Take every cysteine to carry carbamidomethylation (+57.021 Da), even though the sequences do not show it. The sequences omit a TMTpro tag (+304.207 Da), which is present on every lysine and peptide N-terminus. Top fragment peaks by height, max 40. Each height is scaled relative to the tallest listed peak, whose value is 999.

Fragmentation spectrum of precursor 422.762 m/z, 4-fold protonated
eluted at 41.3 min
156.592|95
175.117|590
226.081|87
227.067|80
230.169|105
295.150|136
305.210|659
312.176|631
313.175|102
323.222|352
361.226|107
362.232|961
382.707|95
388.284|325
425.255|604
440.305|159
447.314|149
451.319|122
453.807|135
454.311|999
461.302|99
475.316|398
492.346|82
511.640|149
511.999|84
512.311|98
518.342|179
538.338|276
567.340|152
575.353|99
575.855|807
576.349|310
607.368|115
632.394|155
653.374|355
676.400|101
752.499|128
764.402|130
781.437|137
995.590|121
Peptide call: GIKQDLIHR 0.99
Chemical formula: C63[13C]14H132N18[15N]4O19; Matched intensity: 73%; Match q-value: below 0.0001; Taxon: Homo sapiens; Observed mass: 1687.019 Da; Residues whose order the peaks leave open: none
Peak annotations:
156.59  y2^2
175.12  y1
295.15  y2-NH3
305.21  whole tag
312.18  y2
362.23  b1
382.71  y6-NH3^2
425.26  y3
447.31  a2
454.31  b3^2
475.32  b2
518.34  b4^2
538.34  y4
567.34  b5-NH3^2
575.86  b5^2
607.37  y7^2
632.39  b6^2
653.37  y5
764.40  y6-NH3
781.44  y6

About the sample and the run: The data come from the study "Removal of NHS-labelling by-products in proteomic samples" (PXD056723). The study covers Homo sapiens and Bos taurus. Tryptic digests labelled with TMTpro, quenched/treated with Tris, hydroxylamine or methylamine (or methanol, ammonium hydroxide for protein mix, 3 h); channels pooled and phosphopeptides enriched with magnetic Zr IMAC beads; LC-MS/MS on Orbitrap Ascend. Recorded for this sample: strain: Expi293; material: cell line tryptic peptides; treatment: Tris quench. The protein sample was treated with trypsin for digestion. Instrument used: Orbitrap Ascend. Fragmentation used: HCD.